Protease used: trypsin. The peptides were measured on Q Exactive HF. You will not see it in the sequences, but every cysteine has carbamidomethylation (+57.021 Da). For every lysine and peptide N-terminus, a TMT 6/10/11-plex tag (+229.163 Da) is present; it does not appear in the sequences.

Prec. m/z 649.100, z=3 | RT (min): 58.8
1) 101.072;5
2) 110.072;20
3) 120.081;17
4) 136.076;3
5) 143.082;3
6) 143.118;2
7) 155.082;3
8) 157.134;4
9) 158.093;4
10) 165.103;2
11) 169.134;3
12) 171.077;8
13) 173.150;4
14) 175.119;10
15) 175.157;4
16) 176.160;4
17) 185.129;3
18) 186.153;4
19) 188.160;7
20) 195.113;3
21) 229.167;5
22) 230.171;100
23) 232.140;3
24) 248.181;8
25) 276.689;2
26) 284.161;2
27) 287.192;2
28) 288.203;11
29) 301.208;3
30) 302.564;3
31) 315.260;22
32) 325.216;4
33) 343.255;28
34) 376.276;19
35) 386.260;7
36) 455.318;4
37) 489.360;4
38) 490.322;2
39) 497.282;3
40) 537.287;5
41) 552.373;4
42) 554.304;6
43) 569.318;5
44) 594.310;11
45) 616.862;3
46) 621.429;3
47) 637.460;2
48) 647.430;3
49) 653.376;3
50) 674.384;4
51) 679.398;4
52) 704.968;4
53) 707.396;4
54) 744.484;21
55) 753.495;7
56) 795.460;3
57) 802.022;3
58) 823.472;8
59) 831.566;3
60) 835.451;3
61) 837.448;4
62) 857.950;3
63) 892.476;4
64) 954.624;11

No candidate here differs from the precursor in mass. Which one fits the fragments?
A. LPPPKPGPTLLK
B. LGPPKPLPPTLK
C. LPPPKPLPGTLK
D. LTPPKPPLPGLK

Choose C, LPPPKPLPGTLK.

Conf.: 0.99
Fragment assignments: 230.17 cleaved tag | 287.19 y(3)-NH3++ | 315.26 a(1) | 343.26 b(1) | 376.28 y(1) | 489.36 y(2) | 552.37 PPK internal | 647.43 y(4) | 704.97 y(9)++ | 744.48 y(5) | 753.50 y(10)++ | 802.02 y(11)++ | 954.62 y(7)